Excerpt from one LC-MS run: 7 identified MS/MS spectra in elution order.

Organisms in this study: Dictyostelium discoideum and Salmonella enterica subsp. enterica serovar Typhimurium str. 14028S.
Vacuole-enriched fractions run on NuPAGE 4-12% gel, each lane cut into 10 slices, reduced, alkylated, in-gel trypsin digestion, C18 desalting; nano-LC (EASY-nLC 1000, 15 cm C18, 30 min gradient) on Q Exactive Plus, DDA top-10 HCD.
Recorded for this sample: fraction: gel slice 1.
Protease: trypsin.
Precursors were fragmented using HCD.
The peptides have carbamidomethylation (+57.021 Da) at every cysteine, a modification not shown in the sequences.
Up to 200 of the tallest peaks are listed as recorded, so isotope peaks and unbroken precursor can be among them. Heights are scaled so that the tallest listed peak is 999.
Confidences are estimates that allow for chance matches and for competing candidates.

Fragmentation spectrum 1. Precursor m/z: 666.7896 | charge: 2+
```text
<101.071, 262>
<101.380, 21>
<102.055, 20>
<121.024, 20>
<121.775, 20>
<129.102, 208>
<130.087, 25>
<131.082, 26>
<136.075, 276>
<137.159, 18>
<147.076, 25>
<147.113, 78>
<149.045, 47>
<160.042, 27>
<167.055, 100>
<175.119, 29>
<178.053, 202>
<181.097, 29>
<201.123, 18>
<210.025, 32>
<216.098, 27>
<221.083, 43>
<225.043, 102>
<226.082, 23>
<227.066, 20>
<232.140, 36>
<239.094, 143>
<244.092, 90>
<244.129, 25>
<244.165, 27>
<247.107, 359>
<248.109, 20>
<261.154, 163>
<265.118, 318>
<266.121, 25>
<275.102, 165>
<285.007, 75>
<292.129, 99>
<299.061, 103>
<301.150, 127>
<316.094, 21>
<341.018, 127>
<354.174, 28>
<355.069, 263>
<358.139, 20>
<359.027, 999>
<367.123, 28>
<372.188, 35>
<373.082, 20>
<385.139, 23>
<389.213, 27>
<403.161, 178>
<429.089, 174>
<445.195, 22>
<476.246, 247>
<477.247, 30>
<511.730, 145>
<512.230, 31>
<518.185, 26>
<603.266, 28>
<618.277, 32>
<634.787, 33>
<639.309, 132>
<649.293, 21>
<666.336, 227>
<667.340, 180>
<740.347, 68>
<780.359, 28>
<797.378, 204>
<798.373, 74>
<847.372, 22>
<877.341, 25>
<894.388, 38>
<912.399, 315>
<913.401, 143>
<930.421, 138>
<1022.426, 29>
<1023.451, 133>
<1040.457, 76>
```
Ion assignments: 265.118: a2 | 912.399: y8 | 136.075: imm(Y) | 101.071: imm(Q) | 476.246: y4 | 129.102: y1-18 | 797.378: y7 | 403.161: b3-18 | 275.102: b2-18 | 261.154: y2 | 511.730: y9-18^2+ | 913.401: y8 iso1 | 1023.451: y9-17 | 639.309: y5 | 147.113: y1 | 1040.457: y9 | 740.347: y6 | 894.388: y8-18 | 372.188: y3-17 | 512.230: y9-18^2+ iso1 | 477.247: y4 iso1 | 780.359: y7-17 | 389.213: y3 | 518.185: b4-18 | 266.121: a2 iso1 | 130.087: y1-17 | 244.129: y2-17 | 102.055: a1
Best candidate: EYQDGTYSQNK
Posterior probability: 99%
Next best: none

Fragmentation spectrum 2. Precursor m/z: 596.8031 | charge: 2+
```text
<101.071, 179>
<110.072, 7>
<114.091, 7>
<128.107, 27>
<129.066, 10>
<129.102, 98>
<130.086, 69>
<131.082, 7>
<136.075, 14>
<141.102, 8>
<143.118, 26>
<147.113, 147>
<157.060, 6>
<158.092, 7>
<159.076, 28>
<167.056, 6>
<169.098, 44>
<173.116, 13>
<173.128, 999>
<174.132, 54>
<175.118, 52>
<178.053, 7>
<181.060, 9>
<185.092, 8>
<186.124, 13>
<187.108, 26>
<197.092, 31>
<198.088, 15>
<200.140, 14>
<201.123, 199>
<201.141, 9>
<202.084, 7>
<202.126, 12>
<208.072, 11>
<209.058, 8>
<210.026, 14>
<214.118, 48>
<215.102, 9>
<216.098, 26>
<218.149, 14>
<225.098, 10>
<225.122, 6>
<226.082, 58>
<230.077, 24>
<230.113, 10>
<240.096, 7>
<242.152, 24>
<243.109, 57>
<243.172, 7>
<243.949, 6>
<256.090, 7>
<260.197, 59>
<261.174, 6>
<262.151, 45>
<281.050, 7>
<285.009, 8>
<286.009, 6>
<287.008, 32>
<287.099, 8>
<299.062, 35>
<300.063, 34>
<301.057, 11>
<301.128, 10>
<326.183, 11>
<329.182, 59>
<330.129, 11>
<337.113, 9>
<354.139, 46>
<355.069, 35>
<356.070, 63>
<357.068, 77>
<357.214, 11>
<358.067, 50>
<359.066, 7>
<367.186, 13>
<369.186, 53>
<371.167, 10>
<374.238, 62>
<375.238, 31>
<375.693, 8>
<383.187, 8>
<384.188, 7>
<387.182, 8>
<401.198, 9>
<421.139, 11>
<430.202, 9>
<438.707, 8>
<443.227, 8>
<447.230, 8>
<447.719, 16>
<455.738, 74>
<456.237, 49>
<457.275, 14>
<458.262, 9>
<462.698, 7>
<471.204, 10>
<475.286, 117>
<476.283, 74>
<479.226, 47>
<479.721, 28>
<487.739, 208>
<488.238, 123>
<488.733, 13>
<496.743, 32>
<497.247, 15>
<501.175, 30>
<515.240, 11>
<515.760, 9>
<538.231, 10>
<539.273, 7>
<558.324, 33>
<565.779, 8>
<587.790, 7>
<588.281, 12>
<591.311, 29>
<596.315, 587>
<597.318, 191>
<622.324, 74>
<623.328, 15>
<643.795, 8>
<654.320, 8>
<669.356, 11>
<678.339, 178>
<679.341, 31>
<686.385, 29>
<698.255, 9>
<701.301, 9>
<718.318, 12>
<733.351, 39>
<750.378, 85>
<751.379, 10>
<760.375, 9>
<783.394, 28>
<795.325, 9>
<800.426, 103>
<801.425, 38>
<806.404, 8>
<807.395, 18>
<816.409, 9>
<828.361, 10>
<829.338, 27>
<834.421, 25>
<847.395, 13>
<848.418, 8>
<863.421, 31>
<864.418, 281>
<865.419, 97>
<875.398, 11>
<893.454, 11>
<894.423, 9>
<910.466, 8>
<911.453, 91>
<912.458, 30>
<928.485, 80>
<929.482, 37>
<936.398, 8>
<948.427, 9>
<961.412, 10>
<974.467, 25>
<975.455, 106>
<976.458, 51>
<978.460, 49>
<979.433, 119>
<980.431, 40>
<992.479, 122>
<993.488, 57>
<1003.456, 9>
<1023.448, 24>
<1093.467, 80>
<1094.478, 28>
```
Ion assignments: 173.128: a2 | 864.418: y7 | 487.739: y8-18^2+ | 201.123: b2 | 101.071: imm(Q) | 147.113: y1 | 488.238: y8-18^2+ iso1 | 992.479: y8 | 475.286: y4 | 975.455: y8-17 | 800.426: y7-64 | 129.102: y1-18 | 865.419: y7 iso1 | 750.378: y6 | 928.485: y8-64 | 622.324: y5 | 130.086: y1-17 | 374.238: y3 | 260.197: y2 | 329.182: b3 | 243.109: internal-QN | 993.488: y8 iso1 | 174.132: a2 iso1 | 976.458: y8-17 iso1 | 733.351: y6-17 | 801.425: y7-64 iso1 | 929.482: y8-64 iso1 | 558.324: y5-64 | 496.743: y8^2+ | 375.238: y3 iso1 | 686.385: y6-64 | 216.098: internal-TN | 974.467: y8-18 | 623.328: y5 iso1 | 497.247: y8^2+ iso1 | 198.088: internal-TN-18 | 457.275: y4-18 | 847.395: y7-17 | 202.126: b2 iso1 | 588.281: parent-17^2+ | 718.318: b6 | 357.214: y3-17 | 751.379: y6 iso1 | 371.167: internal-QNQ | 458.262: y4-17 | 375.693: y6^2+ | 654.320: b6-64 | 443.227: b4 | 587.790: parent-18^2+ | 243.172: y2-17
Best candidate: SIQNQM[Oxidation]TNLK
Posterior probability: 99%
Next best: none
Likely also present: VNDGQSDTISR, charge 2, m/z 596.28; its peaks: 175.118: y1 | 214.118: b2 | 262.151: y2 | 476.283: y4 | 591.311: y5 | 678.339: y6 | 806.404: y7 | 863.421: y8

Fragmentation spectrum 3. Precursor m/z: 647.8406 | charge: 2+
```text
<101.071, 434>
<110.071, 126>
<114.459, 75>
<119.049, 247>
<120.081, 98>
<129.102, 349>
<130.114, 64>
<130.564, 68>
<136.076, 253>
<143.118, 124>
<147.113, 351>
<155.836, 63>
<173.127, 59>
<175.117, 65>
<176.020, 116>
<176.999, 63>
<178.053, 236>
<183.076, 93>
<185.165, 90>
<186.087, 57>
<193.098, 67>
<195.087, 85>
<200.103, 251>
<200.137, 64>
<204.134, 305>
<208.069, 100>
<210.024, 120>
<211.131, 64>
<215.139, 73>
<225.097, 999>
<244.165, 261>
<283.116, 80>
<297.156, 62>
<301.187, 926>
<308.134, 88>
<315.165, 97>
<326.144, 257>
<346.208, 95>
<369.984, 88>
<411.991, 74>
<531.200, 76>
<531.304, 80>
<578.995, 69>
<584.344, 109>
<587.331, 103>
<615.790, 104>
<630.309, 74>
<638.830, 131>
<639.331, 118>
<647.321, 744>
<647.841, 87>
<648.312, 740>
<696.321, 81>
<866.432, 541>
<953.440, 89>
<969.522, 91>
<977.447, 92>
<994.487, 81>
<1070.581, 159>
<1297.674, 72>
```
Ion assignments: 225.097: b2 | 301.187: y3 | 866.432: b8 | 101.071: imm(Q) | 147.113: y1 | 129.102: y1-18 | 204.134: y2 | 326.144: b3 | 1070.581: y10 | 638.830: parent-18^2+ | 110.071: imm(H) | 639.331: parent-18^2+ iso1 | 977.447: b9-17 | 969.522: y9 | 308.134: b3-18 | 647.841: parent^2+ | 994.487: b9 | 696.321: b6 | 215.139: internal-TL | 186.087: internal-GQ
Best candidate: SHTLEQLGQPGK
Posterior probability: 99%
Next best: none

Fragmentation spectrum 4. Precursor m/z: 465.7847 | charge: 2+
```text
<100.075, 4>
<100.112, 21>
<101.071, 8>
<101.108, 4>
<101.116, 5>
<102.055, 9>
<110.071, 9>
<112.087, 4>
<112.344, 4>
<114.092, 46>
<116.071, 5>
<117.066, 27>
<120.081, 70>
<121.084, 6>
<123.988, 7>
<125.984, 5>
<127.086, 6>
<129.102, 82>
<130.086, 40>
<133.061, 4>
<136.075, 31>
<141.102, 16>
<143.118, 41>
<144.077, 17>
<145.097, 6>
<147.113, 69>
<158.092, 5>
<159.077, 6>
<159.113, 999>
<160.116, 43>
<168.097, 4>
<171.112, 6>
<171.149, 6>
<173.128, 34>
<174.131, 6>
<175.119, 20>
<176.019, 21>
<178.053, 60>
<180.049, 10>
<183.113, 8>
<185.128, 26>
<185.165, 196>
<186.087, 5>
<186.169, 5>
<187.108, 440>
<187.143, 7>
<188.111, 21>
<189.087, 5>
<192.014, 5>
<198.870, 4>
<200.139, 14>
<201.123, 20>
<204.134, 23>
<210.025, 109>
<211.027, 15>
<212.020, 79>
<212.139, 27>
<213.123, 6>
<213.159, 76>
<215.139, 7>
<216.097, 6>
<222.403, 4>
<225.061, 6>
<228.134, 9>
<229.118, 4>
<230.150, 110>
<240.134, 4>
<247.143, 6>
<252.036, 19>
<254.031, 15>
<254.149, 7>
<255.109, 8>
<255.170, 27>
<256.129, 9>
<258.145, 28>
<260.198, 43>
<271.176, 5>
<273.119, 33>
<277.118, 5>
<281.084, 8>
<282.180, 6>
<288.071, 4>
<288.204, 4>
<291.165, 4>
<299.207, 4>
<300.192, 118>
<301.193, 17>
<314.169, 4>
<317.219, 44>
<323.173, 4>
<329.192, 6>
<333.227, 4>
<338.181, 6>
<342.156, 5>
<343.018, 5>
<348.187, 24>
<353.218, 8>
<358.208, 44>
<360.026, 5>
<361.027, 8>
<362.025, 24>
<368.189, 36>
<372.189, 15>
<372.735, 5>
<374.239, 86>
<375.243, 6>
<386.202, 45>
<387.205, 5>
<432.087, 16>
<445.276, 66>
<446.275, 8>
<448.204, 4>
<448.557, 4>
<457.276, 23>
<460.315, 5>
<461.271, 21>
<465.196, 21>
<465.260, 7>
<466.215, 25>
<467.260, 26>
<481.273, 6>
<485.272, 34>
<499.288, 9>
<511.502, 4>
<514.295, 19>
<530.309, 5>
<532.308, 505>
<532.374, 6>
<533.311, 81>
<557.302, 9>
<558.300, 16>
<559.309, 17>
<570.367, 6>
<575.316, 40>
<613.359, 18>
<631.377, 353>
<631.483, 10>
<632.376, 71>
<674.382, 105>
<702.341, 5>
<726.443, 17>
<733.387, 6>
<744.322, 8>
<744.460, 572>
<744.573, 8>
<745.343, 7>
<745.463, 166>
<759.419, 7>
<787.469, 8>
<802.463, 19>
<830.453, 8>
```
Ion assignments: 159.113: a2 | 744.460: y8 | 532.308: y6 | 187.108: b2 | 631.377: y7 | 185.165: internal-VL-28 | 745.463: y8 iso1 | 300.192: b3 | 374.239: y4 | 129.102: y1-18 | 533.311: y6 iso1 | 213.159: internal-VL | 632.376: y7 iso1 | 147.113: y1 | 445.276: y5 | 317.219: y3 | 160.116: a2 iso1 | 260.198: y2 | 143.118: internal-GI-28 | 130.086: y1-17 | 273.119: internal-SAGG | 258.145: y6-17^2+ | 188.111: b2 iso1 | 514.295: y6-18 | 726.443: y8-18 | 301.193: b3 iso1 | 228.134: internal-GGI | 171.112: internal-GI | 216.097: internal-SAG | 282.180: b3-18 | 375.243: y4 iso1 | 159.077: internal-SA | 186.169: internal-VL-28 iso1 | 186.087: internal-AGG | 372.735: y8^2+ | 101.108: imm(K) | 299.207: y3-18
Best candidate: SVLVSAGGIK
Posterior probability: 99%
Next best: none

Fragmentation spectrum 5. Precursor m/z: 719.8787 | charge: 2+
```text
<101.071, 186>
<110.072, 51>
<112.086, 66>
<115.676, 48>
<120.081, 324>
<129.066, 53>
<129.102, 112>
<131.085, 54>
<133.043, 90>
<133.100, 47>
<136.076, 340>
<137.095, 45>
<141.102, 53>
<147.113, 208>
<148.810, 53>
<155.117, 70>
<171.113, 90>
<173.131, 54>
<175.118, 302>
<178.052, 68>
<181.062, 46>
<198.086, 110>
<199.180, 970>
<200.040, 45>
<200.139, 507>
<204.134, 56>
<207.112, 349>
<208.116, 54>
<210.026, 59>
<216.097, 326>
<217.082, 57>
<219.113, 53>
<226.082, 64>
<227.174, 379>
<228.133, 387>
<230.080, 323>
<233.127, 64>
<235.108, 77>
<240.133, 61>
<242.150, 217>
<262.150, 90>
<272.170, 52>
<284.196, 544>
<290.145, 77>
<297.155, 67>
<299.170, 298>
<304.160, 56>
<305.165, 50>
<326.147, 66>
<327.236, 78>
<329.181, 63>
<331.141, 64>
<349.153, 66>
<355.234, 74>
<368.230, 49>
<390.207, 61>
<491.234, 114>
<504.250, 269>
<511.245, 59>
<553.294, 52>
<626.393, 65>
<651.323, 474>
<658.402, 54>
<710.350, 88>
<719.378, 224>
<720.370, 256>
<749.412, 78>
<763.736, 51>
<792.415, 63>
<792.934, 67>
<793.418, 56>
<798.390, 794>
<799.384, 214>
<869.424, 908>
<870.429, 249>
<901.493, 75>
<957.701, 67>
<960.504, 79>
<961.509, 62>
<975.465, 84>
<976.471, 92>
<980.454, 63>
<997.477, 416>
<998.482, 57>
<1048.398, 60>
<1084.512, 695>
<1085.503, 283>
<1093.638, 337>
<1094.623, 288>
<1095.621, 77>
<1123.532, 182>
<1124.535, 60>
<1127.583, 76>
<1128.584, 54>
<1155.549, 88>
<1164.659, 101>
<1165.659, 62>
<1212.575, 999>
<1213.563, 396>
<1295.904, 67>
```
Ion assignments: 1212.575: y11 | 199.180: a2 | 869.424: y7 | 798.390: y6 | 1084.512: y9 | 284.196: b3 | 651.323: y5 | 997.477: y8 | 227.174: b2 | 216.097: internal-SQ | 120.081: imm(F) | 175.118: y1 | 504.250: y4 | 870.429: y7 iso1 | 242.150: internal-LGA | 101.071: imm(Q) | 198.086: internal-SQ-18 | 262.150: y2 | 171.113: internal-LG | 1155.549: y10 | 327.236: a4 | 355.234: b4 | 112.086: imm(R-17) | 329.181: internal-LGAS | 980.454: y8-17 | 390.207: y3 | 998.482: y8 iso1 | 129.066: internal-GA | 219.113: internal-AF | 553.294: b6-17
Best candidate: LLGASQAFFNQSR
Posterior probability: 99%
Next best: none

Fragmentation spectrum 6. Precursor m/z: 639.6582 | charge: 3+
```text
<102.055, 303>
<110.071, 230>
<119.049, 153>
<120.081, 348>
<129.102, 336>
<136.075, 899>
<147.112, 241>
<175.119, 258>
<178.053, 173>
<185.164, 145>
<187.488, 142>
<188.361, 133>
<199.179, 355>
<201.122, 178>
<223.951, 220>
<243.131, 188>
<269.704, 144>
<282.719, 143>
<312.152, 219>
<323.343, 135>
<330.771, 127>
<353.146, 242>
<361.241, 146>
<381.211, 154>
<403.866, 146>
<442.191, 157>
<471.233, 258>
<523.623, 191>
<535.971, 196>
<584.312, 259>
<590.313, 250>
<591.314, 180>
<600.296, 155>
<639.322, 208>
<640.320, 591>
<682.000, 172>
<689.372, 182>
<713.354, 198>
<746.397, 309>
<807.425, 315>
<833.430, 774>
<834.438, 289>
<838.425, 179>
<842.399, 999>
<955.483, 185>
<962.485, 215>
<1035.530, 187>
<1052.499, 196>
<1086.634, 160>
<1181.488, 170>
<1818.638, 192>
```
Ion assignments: 842.399: b7 | 136.075: imm(Y) | 833.430: y8 | 129.102: y1-18 | 746.397: y7 | 102.055: imm(E) | 834.438: y8 iso1 | 584.312: b5 | 471.233: b4 | 590.313: y5 | 147.112: y1 | 110.071: imm(H) | 962.485: y9 | 713.354: b6 | 243.131: internal-IE | 955.483: b8 | 689.372: y6 | 591.314: y5 iso1 | 361.241: y3
Best candidate: GYIHIEELESGVNDLTK
Posterior probability: 99%
Next best: none

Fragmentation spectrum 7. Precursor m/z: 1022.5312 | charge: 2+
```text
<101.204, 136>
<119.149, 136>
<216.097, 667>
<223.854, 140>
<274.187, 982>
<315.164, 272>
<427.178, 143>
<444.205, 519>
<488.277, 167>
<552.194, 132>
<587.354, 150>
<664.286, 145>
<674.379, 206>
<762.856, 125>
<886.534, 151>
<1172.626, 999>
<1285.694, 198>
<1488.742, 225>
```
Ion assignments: 1172.626: y11 | 274.187: y2 | 216.097: b2 | 444.205: b4 | 315.164: b3 | 674.379: y6 | 1285.694: y12 | 488.277: y4 | 886.534: y8 | 587.354: y5 | 427.178: b4-17
Best candidate: TNVEISDIGNDVLSVVDVR
Posterior probability: 99%
Next best: none